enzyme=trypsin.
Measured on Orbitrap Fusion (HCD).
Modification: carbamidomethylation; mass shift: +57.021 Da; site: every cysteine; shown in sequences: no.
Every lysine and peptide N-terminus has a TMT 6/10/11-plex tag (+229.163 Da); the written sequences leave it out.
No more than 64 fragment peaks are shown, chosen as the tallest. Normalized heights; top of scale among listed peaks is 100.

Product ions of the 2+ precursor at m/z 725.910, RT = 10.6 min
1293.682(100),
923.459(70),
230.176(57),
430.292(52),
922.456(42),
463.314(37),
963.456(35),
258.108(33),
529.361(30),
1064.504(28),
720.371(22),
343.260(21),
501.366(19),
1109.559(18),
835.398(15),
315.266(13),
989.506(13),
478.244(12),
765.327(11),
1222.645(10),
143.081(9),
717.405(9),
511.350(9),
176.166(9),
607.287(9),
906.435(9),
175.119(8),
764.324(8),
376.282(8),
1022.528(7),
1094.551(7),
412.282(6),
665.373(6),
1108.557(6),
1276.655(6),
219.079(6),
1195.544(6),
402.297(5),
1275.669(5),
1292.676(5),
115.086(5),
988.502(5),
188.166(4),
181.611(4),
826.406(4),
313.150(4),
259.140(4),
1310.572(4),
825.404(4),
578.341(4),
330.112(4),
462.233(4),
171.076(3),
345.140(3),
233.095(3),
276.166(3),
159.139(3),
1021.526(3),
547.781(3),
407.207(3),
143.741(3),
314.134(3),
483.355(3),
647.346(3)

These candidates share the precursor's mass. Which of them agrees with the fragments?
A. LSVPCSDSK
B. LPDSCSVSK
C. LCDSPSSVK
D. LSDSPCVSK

A (LSVPCSDSK). Match counts for b and y ions: 12 for A, 5 for B, 3 for C and 7 for D.

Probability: 0.99
Peak labels: 376.282 y1 | 463.314 y2 | 578.341 y3 | 665.373 y4 | 825.404 y5 | 922.456 y6 | 1021.526 y7 | 1108.557 y8 | 343.260 b1 | 430.292 b2 | 529.361 b3 | 988.502 b7 | 412.282 b2-18 | 511.350 b3-18 | 315.266 a1 | 402.297 a2 | 501.366 a3 | 717.405 precursor-17^2 | 826.406 y5 isotope